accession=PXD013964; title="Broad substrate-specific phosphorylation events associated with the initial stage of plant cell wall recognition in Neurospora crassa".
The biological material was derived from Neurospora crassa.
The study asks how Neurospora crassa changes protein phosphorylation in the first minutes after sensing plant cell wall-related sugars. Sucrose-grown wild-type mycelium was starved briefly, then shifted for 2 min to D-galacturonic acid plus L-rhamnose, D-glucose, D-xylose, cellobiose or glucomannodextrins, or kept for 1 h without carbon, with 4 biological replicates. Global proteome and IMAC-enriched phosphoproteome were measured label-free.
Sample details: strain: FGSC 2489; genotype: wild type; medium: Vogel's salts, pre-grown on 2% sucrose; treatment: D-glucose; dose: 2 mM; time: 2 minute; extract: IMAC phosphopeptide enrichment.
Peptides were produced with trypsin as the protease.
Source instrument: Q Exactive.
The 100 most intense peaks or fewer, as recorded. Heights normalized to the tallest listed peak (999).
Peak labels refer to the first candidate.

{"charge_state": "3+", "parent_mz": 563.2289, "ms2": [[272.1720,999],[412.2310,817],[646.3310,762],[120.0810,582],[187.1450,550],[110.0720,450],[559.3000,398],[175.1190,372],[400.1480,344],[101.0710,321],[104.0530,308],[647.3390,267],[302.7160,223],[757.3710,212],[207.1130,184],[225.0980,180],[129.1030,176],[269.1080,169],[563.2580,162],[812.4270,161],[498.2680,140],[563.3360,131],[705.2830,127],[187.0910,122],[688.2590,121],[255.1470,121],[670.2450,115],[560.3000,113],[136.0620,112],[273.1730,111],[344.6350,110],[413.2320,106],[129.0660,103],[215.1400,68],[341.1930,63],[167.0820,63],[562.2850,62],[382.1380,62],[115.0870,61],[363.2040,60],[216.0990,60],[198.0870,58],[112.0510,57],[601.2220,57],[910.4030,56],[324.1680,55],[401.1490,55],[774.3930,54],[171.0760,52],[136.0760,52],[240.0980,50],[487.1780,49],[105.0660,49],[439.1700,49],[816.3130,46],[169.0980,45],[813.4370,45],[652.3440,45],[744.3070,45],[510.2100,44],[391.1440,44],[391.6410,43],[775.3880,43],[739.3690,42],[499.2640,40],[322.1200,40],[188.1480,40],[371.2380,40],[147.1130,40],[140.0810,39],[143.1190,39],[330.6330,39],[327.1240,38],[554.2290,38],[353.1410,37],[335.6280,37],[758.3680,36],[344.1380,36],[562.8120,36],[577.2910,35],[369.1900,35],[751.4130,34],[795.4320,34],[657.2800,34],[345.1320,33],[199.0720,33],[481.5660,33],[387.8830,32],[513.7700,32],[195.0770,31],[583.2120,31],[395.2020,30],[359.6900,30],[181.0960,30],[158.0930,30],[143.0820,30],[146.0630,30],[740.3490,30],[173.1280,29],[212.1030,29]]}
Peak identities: 175.1190 = y1, 272.1720 = y2, 439.1700 = y3, 510.2100 = y4, 657.2800 = y5, 744.3070 = y6, 400.1480 = b3, 487.1780 = b4, 601.2220 = b5, 688.2590 = b6, 344.6350 = b6++, 816.3130 = b7, 158.0930 = y1-NH3, 255.1470 = y2-NH3, 341.1930 = y3-H3PO4, 412.2310 = y4-H3PO4, 559.3000 = y5-H3PO4, 646.3310 = y6-H3PO4, 774.3930 = y7-H3PO4, 382.1380 = b3-H2O, 583.2120 = b5-H2O, 670.2450 = b6-H2O, 335.6280 = b6-H2O++, 198.0870 = internal SQ-H2O, 216.0990 = internal SQ, 225.0980 = internal HS, 269.1080 = internal MH, 101.0710 = immonium Q, 104.0530 = immonium M, 110.0720 = immonium H, 120.0810 = immonium F, 273.1730 = y2 isotope, 401.1490 = b3 isotope, 413.2320 = y4-H3PO4 isotope, 560.3000 = y5-H3PO4 isotope, 647.3390 = y6-H3PO4 isotope
Ranking:
* MMHSNSQQSFAS(ph)PR (confidence 99%)
PTMs: phosphorylation on S12
Molecular formula: C65H103N22O25PS2
Calculated monoisotopic mass: 1686.6644 Da
Error: +0.3 ppm
Intensity explained: 63%
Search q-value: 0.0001
Source protein: LsmAD domain-containing protein (NCU05400, Q1K8R9)
Taxon: Neurospora crassa
Order taken from the database: M1-H3